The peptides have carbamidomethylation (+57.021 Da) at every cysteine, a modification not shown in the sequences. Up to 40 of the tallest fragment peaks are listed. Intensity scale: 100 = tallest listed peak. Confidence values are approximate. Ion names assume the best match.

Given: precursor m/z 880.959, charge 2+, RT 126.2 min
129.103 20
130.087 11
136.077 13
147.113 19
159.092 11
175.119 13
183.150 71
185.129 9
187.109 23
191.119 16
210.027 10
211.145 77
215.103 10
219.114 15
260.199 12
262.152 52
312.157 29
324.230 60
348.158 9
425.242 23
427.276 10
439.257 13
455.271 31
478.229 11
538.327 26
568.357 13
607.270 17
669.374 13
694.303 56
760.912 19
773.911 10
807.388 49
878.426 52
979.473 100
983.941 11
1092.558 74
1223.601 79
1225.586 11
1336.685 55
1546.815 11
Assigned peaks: y1 +R = 175.119, y2 +S = 262.152, y4 +TD = 478.229, y5 +E = 607.270, y6 +S = 694.303, y7 +L = 807.388, y8 +A = 878.426, y9 +T = 979.473, y10 +L = 1092.558, y11 +M = 1223.601, y12 +L = 1336.685, y14 +PI = 1546.815, y14++ = 773.911, b2 +DV = 215.103, b3 +P = 312.157, b4 +I = 425.242, b5 +L = 538.327, b6 +M = 669.374, a2 = 187.109, PI-CO internal = 183.150, AL internal = 185.129, PI internal = 211.145, PIL internal = 324.230, PILM internal = 455.271, PILML internal = 568.357
Candidate peptides: {"DVPILMLTALSETDSR": "99%"}
Monoisotopic mass: 1759.9026 Da
Matched intensity: 83%
Backbone bonds with an ion: 13 of 15
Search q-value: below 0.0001
Observed mass: 1759.903 Da
Order taken from the database: D1-V2, T13-D14

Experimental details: The protein sample was treated with trypsin for digestion. Instrument | Q Exactive.